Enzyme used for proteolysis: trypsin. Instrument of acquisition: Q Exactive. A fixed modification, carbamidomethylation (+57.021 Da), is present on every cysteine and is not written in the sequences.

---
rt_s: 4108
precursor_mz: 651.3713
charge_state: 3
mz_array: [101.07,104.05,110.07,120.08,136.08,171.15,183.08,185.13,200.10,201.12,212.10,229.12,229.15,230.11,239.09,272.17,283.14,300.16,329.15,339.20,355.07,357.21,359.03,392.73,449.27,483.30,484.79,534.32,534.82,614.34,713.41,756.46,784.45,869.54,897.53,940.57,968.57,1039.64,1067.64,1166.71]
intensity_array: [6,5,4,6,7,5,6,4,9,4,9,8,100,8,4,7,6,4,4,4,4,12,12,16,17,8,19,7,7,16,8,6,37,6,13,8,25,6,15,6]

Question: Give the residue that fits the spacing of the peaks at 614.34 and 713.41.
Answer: Observed difference: 99.07. Matching residue: valine (V). Residue mass: 99.07.

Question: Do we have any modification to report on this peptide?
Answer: The answer is no.

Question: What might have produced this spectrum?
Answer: RIVNMVALAVVEAQTQPL (secure, 99%)

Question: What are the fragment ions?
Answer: [(101.07, "Q immonium"), (104.05, "M immonium"), (185.13, "internal-AL"), (200.10, "internal-AQ"), (201.12, "internal-VE-CO"), (212.10, "internal-QT-H2O"), (229.12, "internal-VE"), (229.15, "y_2"), (230.11, "internal-QT"), (300.16, "internal-VEA"), (329.15, "internal-EAQ"), (339.20, "y_3-H2O"), (357.21, "y_3"), (392.73, "b_7(2+)"), (449.27, "b_8(2+)"), (483.30, "b_4"), (484.79, "b_9(2+)"), (534.32, "b_10(2+)"), (534.82, "b_10(2+) iso1"), (614.34, "b_5"), (713.41, "b_6"), (756.46, "a_7"), (784.45, "b_7"), (869.54, "a_8"), (897.53, "b_8"), (940.57, "a_9"), (968.57, "b_9"), (1039.64, "a_10"), (1067.64, "b_10"), (1166.71, "b_11")]

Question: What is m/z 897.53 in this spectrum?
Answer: The ion b_8 accounts for m/z 897.53: the first 8 residues (RIVNMVAL), charge 1+.

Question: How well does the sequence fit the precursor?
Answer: The calculated m/z is 651.3714, so the error is -0.2 ppm.

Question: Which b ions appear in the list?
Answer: b4, b5, b6, b7, b8, b9, b10 and b11.

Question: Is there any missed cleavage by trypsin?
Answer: 1, after R1.